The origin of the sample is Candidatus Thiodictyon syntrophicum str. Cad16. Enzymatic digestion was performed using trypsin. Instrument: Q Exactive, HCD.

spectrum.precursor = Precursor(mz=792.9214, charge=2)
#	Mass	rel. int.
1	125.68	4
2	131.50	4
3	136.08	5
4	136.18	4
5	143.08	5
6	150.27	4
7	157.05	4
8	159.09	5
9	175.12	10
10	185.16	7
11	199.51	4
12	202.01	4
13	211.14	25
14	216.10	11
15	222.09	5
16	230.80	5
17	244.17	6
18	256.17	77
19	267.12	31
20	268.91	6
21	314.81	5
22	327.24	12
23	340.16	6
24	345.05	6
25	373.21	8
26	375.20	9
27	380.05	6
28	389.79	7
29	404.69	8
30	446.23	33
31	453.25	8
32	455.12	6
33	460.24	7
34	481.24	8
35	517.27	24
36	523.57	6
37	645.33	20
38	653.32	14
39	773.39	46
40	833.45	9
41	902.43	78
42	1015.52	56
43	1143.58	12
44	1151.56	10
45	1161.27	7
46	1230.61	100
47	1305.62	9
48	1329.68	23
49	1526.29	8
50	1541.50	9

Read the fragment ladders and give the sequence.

Precursor m/z 792.9214 at 2+ works out to 1583.828 Da neutral mass.

y ions read from the C-terminal end; the starting point is water plus a proton (19.018):
y1 175.12: +156.10 = R
y3 375.20: +200.08 = tentatively A + E, or C + P, order unknown
y4 446.23: +71.03 = A
y5 517.27: +71.04 = A
y6 645.33: +128.06 = Q
y7 773.39: +128.06 = Q
y8 902.43: +129.04 = E
y9 1015.52: +113.09 = L/I
y10 1143.58: +128.06 = Q
y11 1230.61: +87.03 = S
y12 1329.68: +99.07 = V
Last y ion to MH+: 255.16 = tentatively R + V, order unknown

Starting from a proton (1.007), the b series reads from the N-terminus:
b2 143.08: +142.07 = perhaps A + A
b3 256.17: +113.09 = L/I

These singly charged ions give only part of the sequence: [142.07]LVSQLEQQAA[200.08]R. Read L as L or I.

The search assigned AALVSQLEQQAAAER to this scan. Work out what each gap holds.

AA accounts for the 142.07 gap (calc. 142.074).
AE accounts for the 200.08 gap (calc. 200.080).
Its calculated mass is 1583.827 Da, and the precursor gives 1583.828.

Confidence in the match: 0.99
Matched peaks: 143.08 b(2), 175.12 y(1), 216.10 int. SQ, 256.17 b(3), 375.20 y(3), 446.23 y(4), 517.27 y(5), 645.33 y(6), 773.39 y(7), 902.43 y(8), 1015.52 y(9), 1143.58 y(10), 1230.61 y(11), 1329.68 y(12)